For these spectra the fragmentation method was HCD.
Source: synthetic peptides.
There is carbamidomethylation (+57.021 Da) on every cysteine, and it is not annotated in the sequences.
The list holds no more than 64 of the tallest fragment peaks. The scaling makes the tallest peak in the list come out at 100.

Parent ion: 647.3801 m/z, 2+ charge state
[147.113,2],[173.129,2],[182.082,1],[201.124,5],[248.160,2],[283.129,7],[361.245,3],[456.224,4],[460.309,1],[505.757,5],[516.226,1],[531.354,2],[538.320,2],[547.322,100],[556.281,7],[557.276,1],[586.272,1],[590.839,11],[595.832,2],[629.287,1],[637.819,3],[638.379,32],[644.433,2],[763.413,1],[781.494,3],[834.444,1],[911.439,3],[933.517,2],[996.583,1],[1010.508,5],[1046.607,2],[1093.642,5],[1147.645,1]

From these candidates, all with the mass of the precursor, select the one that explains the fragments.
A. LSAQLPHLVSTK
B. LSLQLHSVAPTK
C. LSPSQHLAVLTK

Option: C; peptide: LSPSQHLAVLTK.

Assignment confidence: very high, 99%
Peak assignments: y1 = 147.113 | a2 = 173.129 | b2 = 201.124 | y2 = 248.160 | y3 = 361.245 | y4 = 460.309 | y5 = 531.354 | y10-H2O++ = 538.320 | y10++ = 547.322 | y11++ = 590.839 | parent-H2O++ = 638.379 | y6 = 644.433 | b7 = 763.413 | y7 = 781.494 | b8 = 834.444 | b9 = 933.517 | y9 = 996.583 | b10 = 1046.607 | y10 = 1093.642 | b11 = 1147.645